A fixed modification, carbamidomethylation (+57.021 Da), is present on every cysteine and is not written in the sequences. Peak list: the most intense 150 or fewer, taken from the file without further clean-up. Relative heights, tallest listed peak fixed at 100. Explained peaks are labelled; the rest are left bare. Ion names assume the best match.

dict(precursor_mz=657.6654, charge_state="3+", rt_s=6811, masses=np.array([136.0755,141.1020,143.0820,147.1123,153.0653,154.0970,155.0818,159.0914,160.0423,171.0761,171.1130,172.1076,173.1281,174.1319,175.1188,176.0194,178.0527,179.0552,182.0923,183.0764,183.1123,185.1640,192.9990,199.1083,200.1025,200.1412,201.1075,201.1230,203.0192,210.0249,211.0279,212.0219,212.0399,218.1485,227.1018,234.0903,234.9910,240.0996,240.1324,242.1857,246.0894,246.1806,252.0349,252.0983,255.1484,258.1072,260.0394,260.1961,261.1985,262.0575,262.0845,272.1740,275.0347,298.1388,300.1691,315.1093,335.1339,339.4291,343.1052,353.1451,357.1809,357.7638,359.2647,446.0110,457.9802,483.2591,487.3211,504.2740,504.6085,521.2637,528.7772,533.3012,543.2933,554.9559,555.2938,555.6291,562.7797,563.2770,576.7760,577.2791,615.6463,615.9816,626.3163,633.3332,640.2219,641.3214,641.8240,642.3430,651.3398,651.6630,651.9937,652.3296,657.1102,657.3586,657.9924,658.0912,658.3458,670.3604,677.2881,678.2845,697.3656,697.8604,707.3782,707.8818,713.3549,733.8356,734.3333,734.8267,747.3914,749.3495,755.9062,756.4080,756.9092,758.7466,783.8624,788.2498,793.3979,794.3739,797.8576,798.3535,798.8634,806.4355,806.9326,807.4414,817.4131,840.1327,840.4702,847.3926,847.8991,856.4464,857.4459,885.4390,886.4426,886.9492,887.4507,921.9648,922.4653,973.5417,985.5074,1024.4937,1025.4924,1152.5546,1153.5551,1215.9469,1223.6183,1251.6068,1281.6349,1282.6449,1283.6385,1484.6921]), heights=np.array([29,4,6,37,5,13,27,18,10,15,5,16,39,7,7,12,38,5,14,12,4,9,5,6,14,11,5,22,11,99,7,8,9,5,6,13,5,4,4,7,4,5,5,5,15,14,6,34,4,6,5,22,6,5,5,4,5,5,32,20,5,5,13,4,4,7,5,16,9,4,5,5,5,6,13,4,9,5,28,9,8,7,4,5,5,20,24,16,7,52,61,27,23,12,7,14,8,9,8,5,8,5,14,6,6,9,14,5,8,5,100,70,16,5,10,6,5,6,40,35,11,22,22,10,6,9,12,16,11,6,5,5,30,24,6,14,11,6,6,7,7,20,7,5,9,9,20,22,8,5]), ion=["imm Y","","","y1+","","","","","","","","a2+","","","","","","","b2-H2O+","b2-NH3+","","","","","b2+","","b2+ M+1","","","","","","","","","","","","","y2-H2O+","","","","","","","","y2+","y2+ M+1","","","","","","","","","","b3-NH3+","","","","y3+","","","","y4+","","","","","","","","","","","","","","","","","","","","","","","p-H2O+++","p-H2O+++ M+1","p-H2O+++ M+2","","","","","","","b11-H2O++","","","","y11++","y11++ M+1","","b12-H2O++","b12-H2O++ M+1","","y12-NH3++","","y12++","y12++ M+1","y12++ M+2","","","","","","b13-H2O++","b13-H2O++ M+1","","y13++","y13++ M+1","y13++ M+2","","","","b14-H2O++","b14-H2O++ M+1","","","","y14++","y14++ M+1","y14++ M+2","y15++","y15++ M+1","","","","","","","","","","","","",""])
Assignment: QACTPMFREYSLQVLK
Match confidence: very strong, 99%
Formula: C87H139N23O25S2 | Error: -0.5 ppm | Matched intensity: 43% | From protein: Serine hydroxymethyltransferase, mitochondrial (SHMT2, P34897) | Protein positions: 341-356 | Residues the ladder does not order: M6-L12
Another precursor seems to contribute: WLSTSIPEAQWHSSLAR (3+, m/z 657.00): y1+ 175.1188, b2+ 300.1691, y5+ 533.3012, y6+ 670.3604, y7+ 856.4464, y11+ 1281.6349

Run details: The study covers Homo sapiens and Mus musculus. Enzyme used for proteolysis: trypsin. Acquisition was done on Q Exactive.